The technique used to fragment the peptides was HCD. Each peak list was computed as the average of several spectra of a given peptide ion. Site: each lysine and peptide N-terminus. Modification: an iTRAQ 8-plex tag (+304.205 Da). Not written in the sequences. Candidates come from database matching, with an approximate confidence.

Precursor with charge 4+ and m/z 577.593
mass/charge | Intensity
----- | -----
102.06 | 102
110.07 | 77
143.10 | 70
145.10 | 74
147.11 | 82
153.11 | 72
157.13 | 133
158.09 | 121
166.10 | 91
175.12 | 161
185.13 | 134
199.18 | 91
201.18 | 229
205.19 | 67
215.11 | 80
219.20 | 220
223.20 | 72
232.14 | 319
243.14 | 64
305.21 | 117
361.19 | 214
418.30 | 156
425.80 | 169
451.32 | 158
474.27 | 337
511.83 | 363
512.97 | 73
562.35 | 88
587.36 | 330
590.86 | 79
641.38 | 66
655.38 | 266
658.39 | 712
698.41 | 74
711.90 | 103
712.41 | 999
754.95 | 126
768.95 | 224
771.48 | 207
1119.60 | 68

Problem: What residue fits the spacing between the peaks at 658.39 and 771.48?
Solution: Taking the difference yields 113.09, in agreement with leucine or isoleucine (L/I), residue mass 113.08.

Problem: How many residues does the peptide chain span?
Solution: Residues: 16.

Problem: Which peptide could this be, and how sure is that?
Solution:
  LKGN[+0.9840]TGENLLALLEGR	very high

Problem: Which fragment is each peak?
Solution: {"y1": 175.12, "y2": 232.14, "y3": 361.19, "y4": 474.27, "y5": 587.36, "y6": 658.39, "y7": 771.48, "b1": 418.30, "b2++": 425.80, "b4++": 511.83, "b5++": 562.35, "b6++": 590.86, "b7++": 655.38, "b8++": 712.41, "b9++": 768.95, "y1-NH3": 158.09, "y2-NH3": 215.11, "int LA-CO": 157.13, "int LA": 185.13, "int LE": 243.14, "imm E": 102.06, "cleaved tag": 305.21}

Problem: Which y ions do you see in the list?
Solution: y1, y2, y3, y4, y5, y6 and y7.